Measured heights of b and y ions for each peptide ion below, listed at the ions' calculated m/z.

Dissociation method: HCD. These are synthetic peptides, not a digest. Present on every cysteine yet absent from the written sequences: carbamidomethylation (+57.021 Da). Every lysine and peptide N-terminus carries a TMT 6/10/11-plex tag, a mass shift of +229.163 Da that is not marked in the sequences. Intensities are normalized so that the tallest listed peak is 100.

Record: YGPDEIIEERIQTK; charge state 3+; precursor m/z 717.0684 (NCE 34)
359.74 1 <y(4)++>
376.28 29 <y(1)>
393.23 37 <b(1)>
437.79 28 <y(5)++>
450.26 17 <b(2)>
477.32 24 <y(2)>
502.31 100 <y(6)++>
566.83 3 <y(7)++>
605.38 23 <y(3)>
623.37 9 <y(8)++>
662.33 42 <b(4)>
679.91 18 <y(9)++>
716.37 13 <b(10)++>
744.44 34 <y(10)++>
791.38 24 <b(5)>
836.94 2 <b(12)++>
850.48 7 <y(12)++>
878.99 22 <y(13)++>
887.46 2 <b(13)++>
904.46 16 <b(6)>
1017.55 9 <b(7)>
1146.59 10 <b(8)>

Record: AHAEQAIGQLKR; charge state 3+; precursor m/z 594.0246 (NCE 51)
175.12 61 <y(1)>
219.64 47 <b(2)++>
255.16 22 <b(3)++>
301.21 77 <b(1)>
319.68 29 <b(4)++>
383.71 29 <b(5)++>
415.77 1 <y(5)++>
419.22 7 <b(6)++>
438.27 100 <b(2)>
509.30 36 <b(3)>
532.38 4 <y(2)>
638.35 46 <b(4)>
645.46 2 <y(3)>
766.40 20 <b(5)>
773.52 2 <y(4)>
830.54 11 <y(5)>
837.44 7 <b(6)>
943.62 5 <y(6)>
950.53 3 <b(7)>
1007.55 2 <b(8)>
1014.66 6 <y(7)>
1142.72 3 <y(8)>
1271.76 3 <y(9)>
1342.80 4 <y(10)>

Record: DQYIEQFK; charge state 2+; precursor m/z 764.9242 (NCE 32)
345.20 99 <b(1)>
376.28 67 <y(1)>
473.26 69 <b(2)>
523.34 65 <y(2)>
636.32 100 <b(3)>
651.40 62 <y(3)>
749.40 73 <b(4)>
780.45 88 <y(4)>
878.45 76 <b(5)>
893.53 53 <y(5)>
1006.50 65 <b(6)>
1056.59 42 <y(6)>
1153.57 32 <b(7)>
1184.65 44 <y(7)>

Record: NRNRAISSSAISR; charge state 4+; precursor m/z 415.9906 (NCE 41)
175.12 72 <y(1)>
188.12 3 <y(3)++>
250.66 6 <b(2)++>
257.49 34 <b(4)+++>
262.15 100 <y(2)>
281.17 11 <b(5)+++>
307.68 4 <b(3)++>
318.86 4 <b(6)+++>
344.21 6 <b(1)>
347.88 4 <b(7)+++>
375.24 86 <y(3)>
376.89 5 <b(8)+++>
385.73 8 <b(4)++>
405.90 10 <b(9)+++>
421.25 9 <b(5)++>
429.58 6 <b(10)+++>
446.27 65 <y(4)>
477.79 7 <b(6)++>
496.28 4 <b(12)+++>
500.31 4 <b(2)>
521.31 8 <b(7)++>
524.30 3 <y(10)++>
533.30 46 <y(5)>
564.83 10 <b(8)++>
581.32 4 <y(11)++>
608.34 18 <b(9)++>
614.36 3 <b(3)>
620.34 19 <y(6)>
643.86 9 <b(10)++>
707.37 16 <y(7)>
820.45 3 <y(8)>

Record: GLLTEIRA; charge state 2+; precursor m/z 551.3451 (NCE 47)
246.16 19 <y(2)>
287.19 52 <b(1)>
359.24 67 <y(3)>
400.28 100 <b(2)>
488.28 7 <y(4)>
513.36 73 <b(3)>
589.33 13 <y(5)>
614.41 59 <b(4)>
702.41 8 <y(6)>
743.45 56 <b(5)>

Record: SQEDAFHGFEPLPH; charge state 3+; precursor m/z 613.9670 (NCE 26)
156.08 27 <y(1)>
253.13 100 <y(2)>
366.21 1 <y(3)>
445.26 1 <b(2)>
463.27 11 <y(4)>
467.23 15 <y(8)++>
522.75 20 <b(7)++>
551.26 22 <b(8)++>
574.30 5 <b(3)>
576.29 6 <y(10)++>
592.31 2 <y(5)>
624.80 16 <b(9)++>
689.33 86 <b(4)>
737.84 27 <b(11)++>
760.37 14 <b(5)>
794.39 60 <b(12)++>
796.40 20 <y(7)>
842.91 2 <b(13)++>
907.44 23 <b(6)>
933.46 3 <y(8)>
1044.49 2 <b(7)>

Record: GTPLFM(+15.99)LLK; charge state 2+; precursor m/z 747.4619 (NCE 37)
287.19 28 <b(1)>
376.28 77 <y(1)>
388.24 100 <b(2)>
485.29 2 <b(3)>
489.36 39 <y(2)>
553.85 6 <y(7)++>
598.38 42 <b(4)>
602.44 32 <y(3)>
604.37 3 <y(8)++>
745.44 38 <b(5)>
749.48 7 <y(4)>
892.48 12 <b(6)>
896.55 7 <y(5)>
1005.56 7 <b(7)>
1009.63 2 <y(6)>
1106.68 12 <y(7)>
1118.65 5 <b(8)>

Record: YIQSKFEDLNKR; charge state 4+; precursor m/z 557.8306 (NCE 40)
175.12 30 <y(1)>
266.69 5 <y(2)++>
380.26 100 <y(4)++>
393.23 18 <b(1)>
437.77 11 <y(5)++>
506.32 14 <b(2)>
532.32 2 <y(9)+++>
539.84 14 <b(5)++>
575.82 2 <y(7)++>
612.70 7 <y(11)+++>
613.37 9 <b(6)++>
634.38 9 <b(3)>
677.89 7 <b(7)++>
685.40 11 <b(11)+++>
721.41 5 <b(4)>
735.41 41 <b(8)++>
797.97 2 <y(9)++>

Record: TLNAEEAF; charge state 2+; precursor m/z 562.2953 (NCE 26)
166.09 52 <y(1)>
237.12 39 <y(2)>
331.22 2 <b(1)>
366.17 3 <y(3)>
444.30 7 <b(2)>
558.34 33 <b(3)>
629.38 63 <b(4)>
758.42 80 <b(5)>
887.47 100 <b(6)>
958.50 48 <b(7)>

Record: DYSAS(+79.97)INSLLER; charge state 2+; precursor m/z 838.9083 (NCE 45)
175.12 100 <y(1)>
304.16 8 <y(2)>
345.20 93 <b(1)>
417.25 9 <y(3)>
508.26 27 <b(2)>
530.33 7 <y(4)>
595.29 36 <b(3)>
617.36 8 <y(5)>
666.33 24 <b(4)>
731.40 6 <y(6)>
844.49 5 <y(7)>

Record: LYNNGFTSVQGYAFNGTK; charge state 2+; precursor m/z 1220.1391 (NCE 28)
343.25 56 <b(1)>
376.28 67 <y(1)>
477.32 19 <y(2)>
506.32 53 <b(2)>
534.34 72 <y(3)>
620.36 33 <b(3)>
648.39 62 <y(4)>
734.40 48 <b(4)>
791.42 24 <b(5)>
795.46 64 <y(5)>
866.49 72 <y(6)>
938.49 45 <b(6)>
1029.56 23 <y(7)>
1039.54 45 <b(7)>
1049.02 11 <y(17)++>
1086.58 92 <y(8)>
1126.57 38 <b(8)>
1214.64 100 <y(9)>
1225.64 55 <b(9)>
1313.71 17 <y(10)>
1353.70 57 <b(10)>
1400.74 49 <y(11)>
1410.72 23 <b(11)>
1501.78 26 <y(12)>
1573.78 29 <b(12)>
1644.82 14 <b(13)>
1705.87 10 <y(14)>

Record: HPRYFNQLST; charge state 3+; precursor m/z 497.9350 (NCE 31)
120.07 10 <y(1)>
207.10 7 <y(2)>
367.23 5 <b(1)>
392.23 1 <b(4)++>
465.76 2 <b(5)++>
522.78 34 <b(6)++>
586.81 100 <b(7)++>
643.35 25 <b(8)++>
686.87 11 <b(9)++>
1044.56 3 <b(6)>
1172.62 3 <b(7)>

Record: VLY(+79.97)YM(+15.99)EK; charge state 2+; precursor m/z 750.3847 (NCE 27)
329.24 100 <b(1)>
376.28 45 <y(1)>
442.32 33 <b(2)>
505.32 13 <y(2)>
652.35 7 <y(3)>
685.35 19 <b(3)>
815.42 11 <y(4)>
848.42 8 <b(4)>
995.45 8 <b(5)>
1058.45 11 <y(5)>
1124.49 10 <b(6)>
1171.53 22 <y(6)>